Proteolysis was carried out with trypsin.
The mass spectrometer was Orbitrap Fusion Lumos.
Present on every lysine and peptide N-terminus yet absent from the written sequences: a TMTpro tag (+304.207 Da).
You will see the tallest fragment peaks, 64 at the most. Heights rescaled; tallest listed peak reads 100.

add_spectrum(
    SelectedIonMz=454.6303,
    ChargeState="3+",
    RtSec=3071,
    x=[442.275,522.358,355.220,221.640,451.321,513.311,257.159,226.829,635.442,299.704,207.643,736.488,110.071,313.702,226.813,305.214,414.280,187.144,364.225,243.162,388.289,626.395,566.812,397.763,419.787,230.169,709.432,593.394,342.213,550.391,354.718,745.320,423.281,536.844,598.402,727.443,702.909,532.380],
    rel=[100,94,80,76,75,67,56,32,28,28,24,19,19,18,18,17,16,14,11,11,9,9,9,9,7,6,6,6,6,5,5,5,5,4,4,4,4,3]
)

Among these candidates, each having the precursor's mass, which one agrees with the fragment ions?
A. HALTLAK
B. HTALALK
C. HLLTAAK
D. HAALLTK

HALTLAK, labeled A. Matched b and y ion counts: 12 for A, 6 for B, 5 for C and 5 for D.

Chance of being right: 99%
Peak identities: 110.071 = immonium H, 221.640 = b1 2+, 257.159 = b2 2+, 305.214 = cleaved tag, 313.702 = b3 2+, 355.220 = b4-H2O 2+, 364.225 = b4 2+, 414.280 = a1, 442.275 = b1, 451.321 = y1, 513.311 = b2, 522.358 = y2, 598.402 = a3, 626.395 = b3, 635.442 = y3, 709.432 = b4-H2O, 727.443 = b4, 736.488 = y4